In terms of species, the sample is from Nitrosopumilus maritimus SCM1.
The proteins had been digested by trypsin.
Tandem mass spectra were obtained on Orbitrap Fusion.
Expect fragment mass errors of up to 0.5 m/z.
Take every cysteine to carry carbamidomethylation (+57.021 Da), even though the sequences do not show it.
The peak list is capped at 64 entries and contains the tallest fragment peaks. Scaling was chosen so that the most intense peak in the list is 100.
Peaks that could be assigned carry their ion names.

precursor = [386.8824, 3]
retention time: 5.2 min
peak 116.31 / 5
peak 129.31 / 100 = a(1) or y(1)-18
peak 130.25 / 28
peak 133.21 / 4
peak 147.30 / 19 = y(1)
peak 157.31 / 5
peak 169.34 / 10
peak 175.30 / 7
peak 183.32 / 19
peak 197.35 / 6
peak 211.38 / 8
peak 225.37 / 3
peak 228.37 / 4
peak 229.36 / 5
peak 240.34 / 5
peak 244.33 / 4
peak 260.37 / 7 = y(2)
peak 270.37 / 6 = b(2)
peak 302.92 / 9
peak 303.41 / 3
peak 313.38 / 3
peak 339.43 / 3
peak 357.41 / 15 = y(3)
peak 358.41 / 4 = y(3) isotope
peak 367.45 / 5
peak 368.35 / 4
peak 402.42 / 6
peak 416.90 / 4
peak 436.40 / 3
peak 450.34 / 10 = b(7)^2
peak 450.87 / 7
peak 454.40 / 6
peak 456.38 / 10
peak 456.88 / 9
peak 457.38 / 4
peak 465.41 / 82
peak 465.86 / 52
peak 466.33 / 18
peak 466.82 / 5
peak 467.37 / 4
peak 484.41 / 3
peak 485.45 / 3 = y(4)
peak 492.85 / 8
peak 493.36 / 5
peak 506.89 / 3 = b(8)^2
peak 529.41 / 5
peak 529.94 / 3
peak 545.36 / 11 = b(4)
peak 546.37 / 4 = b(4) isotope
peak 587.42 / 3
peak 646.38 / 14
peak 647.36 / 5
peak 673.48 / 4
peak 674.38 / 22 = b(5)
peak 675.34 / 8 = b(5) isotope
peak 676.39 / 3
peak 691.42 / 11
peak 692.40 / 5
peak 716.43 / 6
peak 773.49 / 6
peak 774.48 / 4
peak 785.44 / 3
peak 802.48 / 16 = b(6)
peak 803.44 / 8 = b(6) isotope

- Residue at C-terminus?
  K, lysine.

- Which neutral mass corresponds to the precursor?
  1157.625 Da, i.e. (m/z − 1.00728) × 3.

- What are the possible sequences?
  RLDCEKPLK
Confidence in the match: very strong, 99%
Also possible: none in contention

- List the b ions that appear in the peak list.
  b2, b4, b5, b6, b7 and b8.